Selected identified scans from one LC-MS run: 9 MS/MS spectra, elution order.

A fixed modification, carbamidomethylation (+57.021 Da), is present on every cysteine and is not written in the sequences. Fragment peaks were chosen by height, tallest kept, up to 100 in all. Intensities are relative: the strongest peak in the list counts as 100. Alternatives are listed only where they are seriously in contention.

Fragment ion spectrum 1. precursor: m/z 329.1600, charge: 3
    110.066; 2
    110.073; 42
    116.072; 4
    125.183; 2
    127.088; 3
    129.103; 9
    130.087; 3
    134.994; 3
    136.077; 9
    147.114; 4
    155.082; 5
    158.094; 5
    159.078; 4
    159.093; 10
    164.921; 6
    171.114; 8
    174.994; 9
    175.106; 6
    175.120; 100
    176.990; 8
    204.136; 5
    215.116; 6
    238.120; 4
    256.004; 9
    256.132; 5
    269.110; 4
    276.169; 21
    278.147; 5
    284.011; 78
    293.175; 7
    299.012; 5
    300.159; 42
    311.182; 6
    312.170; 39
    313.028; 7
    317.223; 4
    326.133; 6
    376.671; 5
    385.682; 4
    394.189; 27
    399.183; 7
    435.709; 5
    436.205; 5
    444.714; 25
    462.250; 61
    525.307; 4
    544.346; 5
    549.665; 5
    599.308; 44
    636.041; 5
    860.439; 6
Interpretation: PTGMHWTR - high
Modifications: none | Elemental formula: C43H64N14O11S | Precursor mass error: -1.8 ppm | From protein: Tectonin beta-propeller repeat-containing protein 2 (TECPR2, O15040) | Protein positions: 1200-1207 | Stretches of unproven order: none
Assignments: 175.12 is y1, 276.17 is y2, 462.25 is y3, 599.31 is y4, 300.16 is y4++, 394.19 is y6++, 444.71 is y7++, 256.13 is b3, 158.09 is y1-NH3, 435.71 is y7-H2O++, 436.21 is y7-NH3++, 238.12 is b3-H2O, 171.11 is a2, 159.08 is int. TG, 269.11 is int. MH, 326.13 is int. GMH, 110.07 is immonium H, 159.09 is immonium W

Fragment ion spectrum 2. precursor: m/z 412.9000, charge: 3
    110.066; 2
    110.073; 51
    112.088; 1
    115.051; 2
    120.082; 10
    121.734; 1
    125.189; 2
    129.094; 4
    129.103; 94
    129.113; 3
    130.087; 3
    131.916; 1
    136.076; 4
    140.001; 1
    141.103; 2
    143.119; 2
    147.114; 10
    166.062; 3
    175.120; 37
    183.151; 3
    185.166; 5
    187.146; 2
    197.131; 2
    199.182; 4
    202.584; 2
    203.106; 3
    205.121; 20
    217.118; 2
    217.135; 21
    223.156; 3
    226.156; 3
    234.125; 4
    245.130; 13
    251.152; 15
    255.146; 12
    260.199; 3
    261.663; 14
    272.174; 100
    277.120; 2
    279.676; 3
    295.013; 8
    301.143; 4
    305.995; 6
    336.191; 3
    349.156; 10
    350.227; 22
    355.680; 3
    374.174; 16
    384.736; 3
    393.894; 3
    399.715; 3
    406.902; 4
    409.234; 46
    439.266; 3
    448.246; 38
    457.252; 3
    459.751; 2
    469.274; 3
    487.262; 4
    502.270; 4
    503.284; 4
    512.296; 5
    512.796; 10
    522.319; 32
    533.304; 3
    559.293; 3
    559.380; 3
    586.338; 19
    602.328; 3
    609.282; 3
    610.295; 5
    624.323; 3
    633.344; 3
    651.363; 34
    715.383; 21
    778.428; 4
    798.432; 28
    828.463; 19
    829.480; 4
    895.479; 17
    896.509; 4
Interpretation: GGVKPFELHPR - high
Modifications: none | Elemental formula: C57H89N17O14 | Precursor mass error: +0.5 ppm | From protein: Tectonin beta-propeller repeat-containing protein 2 (TECPR2, O15040) | Protein positions: 263-273 | Stretches of unproven order: none
Assignments: 175.12 is y1, 272.17 is y2, 409.23 is y3, 205.12 is y3++, 522.32 is y4, 261.66 is y4++, 651.36 is y5, 798.43 is y6, 399.72 is y6++, 895.48 is y7, 448.25 is y7++, 512.30 is y8++, 393.89 is y10+++, 115.05 is b2, 439.27 is b5, 586.34 is b6, 715.38 is b7, 828.46 is b8, 255.15 is y2-NH3, 503.28 is y8-H2O++, 406.90 is precursor-H2O+++, 217.14 is int. PF-CO, 223.16 is int. LH-CO, 226.16 is int. KP, 245.13 is int. PF, 251.15 is int. LH, 277.12 is int. FE, 374.17 is int. PFE, 487.26 is int. PFEL, 502.27 is int. KPFE, 624.32 is int. PFELH, 110.07 is immonium H, 112.09 is immonium R-NH3, 120.08 is immonium F, 129.11 is immonium R

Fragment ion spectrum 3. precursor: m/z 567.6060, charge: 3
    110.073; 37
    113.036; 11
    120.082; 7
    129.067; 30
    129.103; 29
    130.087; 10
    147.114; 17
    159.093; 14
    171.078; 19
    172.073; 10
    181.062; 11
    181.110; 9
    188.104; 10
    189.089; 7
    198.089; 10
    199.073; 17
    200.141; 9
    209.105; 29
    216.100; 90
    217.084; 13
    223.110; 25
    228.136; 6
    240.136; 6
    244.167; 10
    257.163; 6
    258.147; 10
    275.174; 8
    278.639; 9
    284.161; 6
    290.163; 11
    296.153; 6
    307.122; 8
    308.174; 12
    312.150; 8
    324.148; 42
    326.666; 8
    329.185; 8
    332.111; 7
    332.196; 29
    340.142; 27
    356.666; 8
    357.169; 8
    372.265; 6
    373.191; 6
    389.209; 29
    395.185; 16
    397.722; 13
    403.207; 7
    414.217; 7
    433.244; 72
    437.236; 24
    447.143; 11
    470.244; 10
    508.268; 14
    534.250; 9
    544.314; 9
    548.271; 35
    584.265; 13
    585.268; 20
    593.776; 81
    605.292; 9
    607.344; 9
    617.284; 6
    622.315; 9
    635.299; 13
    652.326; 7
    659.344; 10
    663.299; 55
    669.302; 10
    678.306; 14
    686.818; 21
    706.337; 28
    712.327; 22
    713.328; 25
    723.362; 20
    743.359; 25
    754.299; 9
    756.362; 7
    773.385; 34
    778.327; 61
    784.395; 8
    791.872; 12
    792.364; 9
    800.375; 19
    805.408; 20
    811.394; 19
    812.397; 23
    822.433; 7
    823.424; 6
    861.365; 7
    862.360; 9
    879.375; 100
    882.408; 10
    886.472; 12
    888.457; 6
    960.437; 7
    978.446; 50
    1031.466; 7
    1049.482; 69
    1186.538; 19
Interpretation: TNLWHAVTDDDTGQK - very high
Modifications: none | Elemental formula: C72H109N21O27 | Precursor mass error: +9.4 ppm | From protein: Tectonin beta-propeller repeat-containing protein 2 (TECPR2, O15040) | Protein positions: 695-709 | Stretches of unproven order: none
Assignments: 147.11 is y1, 275.17 is y2, 332.20 is y3, 433.24 is y4, 548.27 is y5, 663.30 is y6, 778.33 is y7, 879.38 is y8, 978.45 is y9, 1049.48 is y10, 1186.54 is y11, 593.78 is y11++, 686.82 is y12++, 743.36 is y13++, 800.38 is y14++, 216.10 is b2, 329.19 is b3, 652.33 is b5, 326.67 is b5++, 723.36 is b6, 822.43 is b7, 129.10 is y1-H2O, 130.09 is y1-NH3, 257.16 is y2-H2O, 258.15 is y2-NH3, 861.37 is y8-H2O, 960.44 is y9-H2O, 1031.47 is y10-H2O, 678.31 is y12-NH3++, 791.87 is y14-NH3++, 198.09 is b2-H2O, 199.07 is b2-NH3, 635.30 is b5-NH3, 706.34 is b6-NH3, 805.41 is b7-NH3, 403.21 is b7-NH3++, 188.10 is a2, 181.11 is int. HA-CO, 189.09 is int. TD-CO, 200.14 is int. NL-CO, 209.11 is int. HA, 217.08 is int. TD, 228.14 is int. NL, 296.15 is int. WH-CO, 308.17 is int. HAV, 324.15 is int. WH, 332.11 is int. TDD, 395.19 is int. WHA, 414.22 is int. NLW, 437.24 is int. LWH, 447.14 is int. TDDD, 508.27 is int. LWHA, 110.07 is immonium H, 159.09 is immonium W

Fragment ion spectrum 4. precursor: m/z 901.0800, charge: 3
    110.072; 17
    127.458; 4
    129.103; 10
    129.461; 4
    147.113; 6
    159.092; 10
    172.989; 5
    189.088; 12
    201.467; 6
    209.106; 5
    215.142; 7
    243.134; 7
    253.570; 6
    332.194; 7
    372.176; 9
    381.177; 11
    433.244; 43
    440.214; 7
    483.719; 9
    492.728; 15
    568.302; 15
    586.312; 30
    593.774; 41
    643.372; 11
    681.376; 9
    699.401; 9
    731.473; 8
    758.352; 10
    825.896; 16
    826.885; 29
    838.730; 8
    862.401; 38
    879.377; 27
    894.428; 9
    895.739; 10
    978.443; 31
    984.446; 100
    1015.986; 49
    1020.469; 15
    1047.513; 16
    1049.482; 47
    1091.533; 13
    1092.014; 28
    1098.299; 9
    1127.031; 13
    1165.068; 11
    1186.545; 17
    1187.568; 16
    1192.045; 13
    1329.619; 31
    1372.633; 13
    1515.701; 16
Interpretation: TSMEASGHLSTNLWHAVTDDDTGQK - high
Modifications: none | Elemental formula: C112H173N33O43S | Precursor mass error: +3.6 ppm | From protein: Tectonin beta-propeller repeat-containing protein 2 (TECPR2, O15040) | Protein positions: 685-709 | Stretches of unproven order: T1-S2, M3-E4, S6-L9, S10-L13, T18-D21, G23-Q24
Assignments: 147.11 is y1, 332.19 is y3, 433.24 is y4, 879.38 is y8, 978.44 is y9, 1049.48 is y10, 1186.55 is y11, 593.77 is y11++, 1372.63 is y12, 894.43 is y16++, 1091.53 is y20++, 1127.03 is y21++, 189.09 is b2, 1329.62 is b13, 1515.70 is b14, 758.35 is b14++, 826.89 is b15++, 862.40 is b16++, 129.10 is y1-H2O, 209.11 is int. HA, 110.07 is immonium H, 159.09 is immonium W

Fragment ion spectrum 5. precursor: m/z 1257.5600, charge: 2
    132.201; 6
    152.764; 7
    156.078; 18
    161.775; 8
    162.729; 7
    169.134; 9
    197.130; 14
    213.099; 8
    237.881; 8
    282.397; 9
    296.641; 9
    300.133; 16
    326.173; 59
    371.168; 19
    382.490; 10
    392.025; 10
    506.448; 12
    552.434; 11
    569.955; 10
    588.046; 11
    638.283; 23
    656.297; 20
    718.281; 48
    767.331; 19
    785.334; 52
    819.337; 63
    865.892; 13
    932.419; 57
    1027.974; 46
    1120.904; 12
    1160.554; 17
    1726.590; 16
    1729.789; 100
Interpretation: ADEGSPVEPSQEQDILTSMEASGH - high
Modifications: none | Elemental formula: C102H160N28O44S | Precursor mass error: +7.6 ppm | From protein: Tectonin beta-propeller repeat-containing protein 2 (TECPR2, O15040) | Protein positions: 669-692 | Stretches of unproven order: A1-S5, P6-V7, P9-I15, S18-E20
Assignments: 156.08 is y1, 213.10 is y2, 300.13 is y3, 371.17 is y4, 718.28 is y7, 819.34 is y8, 932.42 is y9, 1729.79 is y16, 1027.97 is y19++, 656.30 is b7, 785.33 is b8, 638.28 is b7-H2O, 767.33 is b8-H2O, 169.13 is int. PV-CO, 197.13 is int. PV, 326.17 is int. PVE

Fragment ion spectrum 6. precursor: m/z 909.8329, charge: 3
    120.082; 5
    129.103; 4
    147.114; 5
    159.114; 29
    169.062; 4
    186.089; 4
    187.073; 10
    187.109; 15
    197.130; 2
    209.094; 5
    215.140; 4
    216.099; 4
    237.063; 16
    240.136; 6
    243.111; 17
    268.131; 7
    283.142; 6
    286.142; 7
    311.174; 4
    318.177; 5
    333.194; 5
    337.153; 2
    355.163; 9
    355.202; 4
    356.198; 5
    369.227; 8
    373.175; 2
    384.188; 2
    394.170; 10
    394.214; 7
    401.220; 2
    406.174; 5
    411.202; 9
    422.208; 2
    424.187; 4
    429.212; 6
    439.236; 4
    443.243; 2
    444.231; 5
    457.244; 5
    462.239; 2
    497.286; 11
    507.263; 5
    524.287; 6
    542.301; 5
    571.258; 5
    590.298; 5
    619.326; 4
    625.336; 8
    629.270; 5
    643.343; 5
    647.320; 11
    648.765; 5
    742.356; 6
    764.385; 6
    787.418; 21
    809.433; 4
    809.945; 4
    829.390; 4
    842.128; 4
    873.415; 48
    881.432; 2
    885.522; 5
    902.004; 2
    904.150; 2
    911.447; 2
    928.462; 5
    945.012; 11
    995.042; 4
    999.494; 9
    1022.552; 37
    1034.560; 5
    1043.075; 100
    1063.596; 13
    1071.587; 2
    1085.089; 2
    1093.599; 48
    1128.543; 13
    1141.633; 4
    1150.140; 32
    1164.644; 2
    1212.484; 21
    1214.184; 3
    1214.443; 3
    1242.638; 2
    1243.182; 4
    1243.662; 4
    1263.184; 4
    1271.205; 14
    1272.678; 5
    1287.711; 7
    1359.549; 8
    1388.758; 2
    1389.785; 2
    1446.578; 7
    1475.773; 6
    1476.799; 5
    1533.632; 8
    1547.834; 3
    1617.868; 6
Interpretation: SVGGQLTPVSALAASTHKPWLEQPPR - very high
Modifications: none | Elemental formula: C122H195N35O36 | Precursor mass error: +9.7 ppm | From protein: Tectonin beta-propeller repeat-containing protein 2 (TECPR2, O15040) | Protein positions: 720-745 | Stretches of unproven order: S1-V2, P8-V9, S10-L12, H17-K18, L21-E22, P24-R26
Assignments: 369.23 is y3, 497.29 is y4, 1022.55 is y8, 1287.71 is y10, 1388.76 is y11, 1475.77 is y12, 1617.87 is y14, 809.43 is y14++, 945.01 is y17++, 1043.08 is y19++, 1093.60 is y20++, 1150.14 is y21++, 1214.18 is y22++, 1271.21 is y24++, 187.11 is b2, 429.21 is b5, 542.30 is b6, 643.34 is b7, 902.00 is b19++, 995.04 is b20++, 1034.56 is y19-NH3++, 1085.09 is y20-NH3++, 1141.63 is y21-NH3++, 283.14 is b4-H2O, 411.20 is b5-H2O, 524.29 is b6-H2O, 625.34 is b7-H2O, 1164.64 is b13-NH3, 159.11 is a2, 401.22 is a5, 904.15 is precursor-NH3+++, 186.09 is int. GQ, 197.13 is int. PV, 215.14 is int. LT, 243.11 is int. GGQ, 337.15 is int. EQP-H2O, 355.16 is int. EQP, 355.20 is int. PVSA, 356.20 is int. GGQL

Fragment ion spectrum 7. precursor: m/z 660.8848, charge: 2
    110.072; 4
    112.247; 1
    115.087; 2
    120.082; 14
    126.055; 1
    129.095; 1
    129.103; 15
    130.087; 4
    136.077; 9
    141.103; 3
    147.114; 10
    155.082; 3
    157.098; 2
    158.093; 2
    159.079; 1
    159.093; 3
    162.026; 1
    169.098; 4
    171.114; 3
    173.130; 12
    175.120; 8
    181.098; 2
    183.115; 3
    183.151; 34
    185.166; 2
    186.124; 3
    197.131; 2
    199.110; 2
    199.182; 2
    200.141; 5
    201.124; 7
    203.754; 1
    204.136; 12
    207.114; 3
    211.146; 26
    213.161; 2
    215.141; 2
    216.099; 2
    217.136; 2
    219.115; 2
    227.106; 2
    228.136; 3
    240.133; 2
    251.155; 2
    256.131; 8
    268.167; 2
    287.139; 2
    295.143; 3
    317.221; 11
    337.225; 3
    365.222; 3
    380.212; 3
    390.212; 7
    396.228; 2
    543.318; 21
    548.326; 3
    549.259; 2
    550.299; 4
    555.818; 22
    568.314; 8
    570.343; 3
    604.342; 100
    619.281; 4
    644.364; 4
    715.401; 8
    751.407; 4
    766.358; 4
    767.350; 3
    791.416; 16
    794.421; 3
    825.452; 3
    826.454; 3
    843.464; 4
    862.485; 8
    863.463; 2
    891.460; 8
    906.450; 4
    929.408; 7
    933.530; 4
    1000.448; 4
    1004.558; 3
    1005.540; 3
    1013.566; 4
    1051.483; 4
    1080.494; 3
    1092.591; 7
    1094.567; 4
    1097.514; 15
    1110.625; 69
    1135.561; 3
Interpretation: LPPGLQATPELGK - very high
Modifications: none | Elemental formula: C60H101N15O18 | Precursor mass error: +7.7 ppm | From protein: Tectonin beta-propeller repeat-containing protein 2 (TECPR2, O15040) | Protein positions: 423-435 | Stretches of unproven order: P9-E10
Assignments: 147.11 is y1, 204.14 is y2, 317.22 is y3, 543.32 is y5, 644.36 is y6, 715.40 is y7, 843.46 is y8, 1013.57 is y10, 1110.63 is y11, 555.82 is y11++, 604.34 is y12++, 211.15 is b2, 365.22 is b4, 1004.56 is b10, 129.10 is y1-H2O, 130.09 is y1-NH3, 186.12 is y2-H2O, 825.45 is y8-H2O, 183.15 is a2, 337.23 is a4, 155.08 is int. PG, 171.11 is int. GL, 181.10 is int. TP-H2O, 199.11 is int. TP, 227.11 is int. PE, 268.17 is int. PGL, 396.23 is int. PGLQ, 568.31 is int. PGLQAT, 826.45 is y8-H2O M+1

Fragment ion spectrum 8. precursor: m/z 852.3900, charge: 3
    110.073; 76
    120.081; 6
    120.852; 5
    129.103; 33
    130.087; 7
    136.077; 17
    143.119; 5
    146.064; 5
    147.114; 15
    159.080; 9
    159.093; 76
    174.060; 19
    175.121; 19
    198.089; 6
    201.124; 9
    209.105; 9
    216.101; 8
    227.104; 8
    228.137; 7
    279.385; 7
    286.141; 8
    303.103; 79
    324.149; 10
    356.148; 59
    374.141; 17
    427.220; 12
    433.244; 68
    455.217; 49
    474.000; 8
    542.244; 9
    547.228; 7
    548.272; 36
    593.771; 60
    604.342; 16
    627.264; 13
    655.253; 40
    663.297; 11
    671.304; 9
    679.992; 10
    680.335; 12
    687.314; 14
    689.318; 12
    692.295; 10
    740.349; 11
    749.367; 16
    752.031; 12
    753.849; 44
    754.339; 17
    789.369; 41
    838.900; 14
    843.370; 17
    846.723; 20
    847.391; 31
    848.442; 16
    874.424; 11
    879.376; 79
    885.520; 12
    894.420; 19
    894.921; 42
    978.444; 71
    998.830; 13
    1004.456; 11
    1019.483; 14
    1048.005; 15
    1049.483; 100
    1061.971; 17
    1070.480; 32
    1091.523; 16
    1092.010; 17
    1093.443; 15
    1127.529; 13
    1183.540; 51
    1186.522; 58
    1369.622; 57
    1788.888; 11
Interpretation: [+42.0106]-MEASGHLSTNLWHAVTDDDTGQK - high
Modifications: acetylation on the N-terminus | Elemental formula: C107H163N31O40S | Precursor mass error: +3.4 ppm | From protein: Tectonin beta-propeller repeat-containing protein 2 (TECPR2, O15040) | Protein positions: 687-709 | Stretches of unproven order: S8-L11, T16-D17, T20-Q22
Assignments: 147.11 is y1, 433.24 is y4, 548.27 is y5, 663.30 is y6, 879.38 is y8, 978.44 is y9, 1049.48 is y10, 593.77 is y11++, 894.42 is y16++, 1019.48 is y18++, 1048.01 is y19++, 1091.52 is y20++, 174.06 is b1, 303.10 is b2, 374.14 is b3, 655.25 is b6, 1183.54 is b11, 1369.62 is b12, 753.85 is b13++, 789.37 is b14++, 838.90 is b15++, 1004.46 is b18++, 1061.97 is b19++, 129.10 is y1-H2O, 130.09 is y1-NH3, 146.06 is a1, 627.26 is a6, 846.72 is precursor-NH3+++, 198.09 is int. TN-H2O, 201.12 is int. LS, 209.11 is int. HA, 216.10 is int. TN, 228.14 is int. NL, 324.15 is int. WH, 110.07 is immonium H, 159.09 is immonium W

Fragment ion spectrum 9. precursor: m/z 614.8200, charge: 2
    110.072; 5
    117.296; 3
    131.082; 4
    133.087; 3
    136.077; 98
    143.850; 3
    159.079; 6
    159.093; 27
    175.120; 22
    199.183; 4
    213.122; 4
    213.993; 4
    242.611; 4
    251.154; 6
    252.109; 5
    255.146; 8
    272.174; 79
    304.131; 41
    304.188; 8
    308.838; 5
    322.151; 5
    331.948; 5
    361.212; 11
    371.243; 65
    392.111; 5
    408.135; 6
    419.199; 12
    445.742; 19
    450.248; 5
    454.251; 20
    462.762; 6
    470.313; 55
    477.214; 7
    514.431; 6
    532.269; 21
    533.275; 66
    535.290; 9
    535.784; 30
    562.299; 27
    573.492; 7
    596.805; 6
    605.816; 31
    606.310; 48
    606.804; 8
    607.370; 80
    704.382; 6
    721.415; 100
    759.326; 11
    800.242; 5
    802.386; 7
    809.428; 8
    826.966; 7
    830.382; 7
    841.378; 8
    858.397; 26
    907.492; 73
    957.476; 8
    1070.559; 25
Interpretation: GTYWNHVVPR - very high
Modifications: none | Elemental formula: C57H81N17O14 | Precursor mass error: +8.6 ppm | From protein: Tectonin beta-propeller repeat-containing protein 2 (TECPR2, O15040) | Protein positions: 1106-1115 | Stretches of unproven order: G1-T2
Assignments: 175.12 is y1, 272.17 is y2, 371.24 is y3, 470.31 is y4, 607.37 is y5, 304.19 is y5++, 721.42 is y6, 361.21 is y6++, 907.49 is y7, 454.25 is y7++, 1070.56 is y8, 535.78 is y8++, 159.08 is b2, 759.33 is b6, 858.40 is b7, 255.15 is y2-NH3, 704.38 is y6-NH3, 445.74 is y7-NH3++, 304.13 is b3-H2O, 131.08 is a2, 605.82 is precursor-H2O++, 606.31 is precursor-NH3++, 252.11 is int. NH, 450.25 is int. NHVV, 110.07 is immonium H, 136.08 is immonium Y, 159.09 is immonium W

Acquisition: The material is from Homo sapiens. Note that fragmentation was by HCD.